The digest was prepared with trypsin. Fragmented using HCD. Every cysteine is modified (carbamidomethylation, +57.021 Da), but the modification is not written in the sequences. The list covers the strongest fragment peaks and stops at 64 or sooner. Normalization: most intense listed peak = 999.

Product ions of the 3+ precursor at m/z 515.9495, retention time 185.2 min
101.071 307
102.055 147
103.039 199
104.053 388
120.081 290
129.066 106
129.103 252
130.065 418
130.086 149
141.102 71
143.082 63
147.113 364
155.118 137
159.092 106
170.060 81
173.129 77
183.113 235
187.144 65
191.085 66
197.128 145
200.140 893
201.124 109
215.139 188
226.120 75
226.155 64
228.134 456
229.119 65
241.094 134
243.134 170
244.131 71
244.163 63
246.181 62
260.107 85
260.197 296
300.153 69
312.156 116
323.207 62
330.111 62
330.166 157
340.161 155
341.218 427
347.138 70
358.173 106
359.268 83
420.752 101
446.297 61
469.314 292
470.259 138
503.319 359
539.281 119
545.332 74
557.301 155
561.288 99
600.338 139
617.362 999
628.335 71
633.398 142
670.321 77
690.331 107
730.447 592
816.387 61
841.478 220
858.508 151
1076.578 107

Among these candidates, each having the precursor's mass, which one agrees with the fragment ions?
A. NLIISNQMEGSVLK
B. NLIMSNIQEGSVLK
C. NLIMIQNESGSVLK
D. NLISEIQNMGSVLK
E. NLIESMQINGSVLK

Candidate E, NLIESMQINGSVLK. Matches (b and y ions) = 7 for A, 7 for B, 7 for C, 8 for D and 13 for E.

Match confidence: very high, 99%
Peak labels:
147.113 → y1
260.197 → y2
359.268 → y3
446.297 → y4
503.319 → y5
617.362 → y6
730.447 → y7
858.508 → y8
1076.578 → y10
228.134 → b2
341.218 → b3
470.259 → b4
816.387 → b7
129.103 → y1-H2O
130.086 → y1-NH3
215.139 → y4-NH3++
600.338 → y6-NH3
841.478 → y8-NH3
420.752 → y8-H2O++
323.207 → b3-H2O
539.281 → b5-H2O
670.321 → b6-H2O
200.140 → a2
226.120 → internal-GSV-H2O
243.134 → internal-IE
244.131 → internal-GSV
260.107 → internal-MQ
312.156 → internal-IES-H2O
330.166 → internal-IES
347.138 → internal-SMQ
358.173 → internal-NGSV
101.071 → imm. Q
102.055 → imm. E
104.053 → imm. M